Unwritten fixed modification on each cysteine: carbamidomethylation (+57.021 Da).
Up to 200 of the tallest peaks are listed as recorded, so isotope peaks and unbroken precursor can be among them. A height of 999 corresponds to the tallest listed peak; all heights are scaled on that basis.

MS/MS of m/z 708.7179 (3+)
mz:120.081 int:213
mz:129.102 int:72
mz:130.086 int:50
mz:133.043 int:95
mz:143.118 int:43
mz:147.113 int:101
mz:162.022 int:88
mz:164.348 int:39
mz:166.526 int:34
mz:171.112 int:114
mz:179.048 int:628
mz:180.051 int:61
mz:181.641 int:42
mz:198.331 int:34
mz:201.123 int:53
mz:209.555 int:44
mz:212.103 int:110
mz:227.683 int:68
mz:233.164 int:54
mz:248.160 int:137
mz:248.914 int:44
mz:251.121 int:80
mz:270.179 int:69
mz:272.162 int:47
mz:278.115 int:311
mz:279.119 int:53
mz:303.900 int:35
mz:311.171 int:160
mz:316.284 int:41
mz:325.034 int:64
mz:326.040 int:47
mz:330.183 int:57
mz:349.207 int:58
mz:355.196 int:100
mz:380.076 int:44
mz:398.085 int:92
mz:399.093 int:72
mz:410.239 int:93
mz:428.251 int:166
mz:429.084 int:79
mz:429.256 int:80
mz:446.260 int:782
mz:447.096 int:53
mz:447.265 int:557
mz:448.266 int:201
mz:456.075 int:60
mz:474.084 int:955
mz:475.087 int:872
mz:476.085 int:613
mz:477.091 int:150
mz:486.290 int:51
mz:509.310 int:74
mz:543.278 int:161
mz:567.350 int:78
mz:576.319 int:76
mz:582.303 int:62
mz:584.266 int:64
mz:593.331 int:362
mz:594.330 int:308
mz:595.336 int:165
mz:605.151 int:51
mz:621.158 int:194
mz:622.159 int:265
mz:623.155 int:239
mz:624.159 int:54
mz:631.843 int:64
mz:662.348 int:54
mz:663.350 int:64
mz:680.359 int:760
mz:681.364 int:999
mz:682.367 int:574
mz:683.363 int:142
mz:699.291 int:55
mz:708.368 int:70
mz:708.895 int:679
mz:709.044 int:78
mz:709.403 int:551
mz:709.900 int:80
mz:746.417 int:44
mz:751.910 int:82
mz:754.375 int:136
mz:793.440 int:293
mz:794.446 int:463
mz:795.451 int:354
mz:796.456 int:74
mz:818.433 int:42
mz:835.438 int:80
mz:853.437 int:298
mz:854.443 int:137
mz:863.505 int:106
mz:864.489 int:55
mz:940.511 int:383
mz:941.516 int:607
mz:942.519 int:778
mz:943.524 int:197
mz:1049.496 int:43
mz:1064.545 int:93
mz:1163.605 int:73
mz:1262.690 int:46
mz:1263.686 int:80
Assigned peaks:
m/z 179.05: y1 +C
m/z 278.12: y2 +V
m/z 662.35: y6
m/z 171.11: b2 +VA
m/z 270.18: b3 +V
m/z 428.25: b5 +SA
m/z 543.28: b6 +D
m/z 754.38: b8 +PN
m/z 853.44: b9 +V
m/z 1064.55: b11 +PN
m/z 1163.61: b12 +V
m/z 1262.69: b13 +V
m/z 410.24: b5-H2O
m/z 835.44: b9-H2O
m/z 143.12: a2
m/z 133.04: imm(C(cam))
m/z 180.05: y1 M+1
m/z 279.12: y2 M+1
m/z 429.26: b5 M+1
m/z 854.44: b9 M+1
Peptide candidates:
1) VAVSADPNVPNVVVTGLTLVC - 99%
Modified residues: only the fixed ones
Calculated mass: 2123.1296 Da
Mass error: +1.0 ppm
Protein: Rho GDP-dissociation inhibitor 1 (ARHGDIA, P52565)
Protein's organism: Homo sapiens
Specificity: one end was not made by the enzyme

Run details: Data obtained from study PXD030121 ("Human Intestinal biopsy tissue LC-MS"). The biological material was derived from Homo sapiens. Sample details: material: colon biopsy tissue; clinical group: severe ulcerative colitis; treatment: none (no infliximab history). Protein cleavage by trypsin. For these measurements the instrument was Orbitrap Exploris 480 and fragmentation was done by HCD.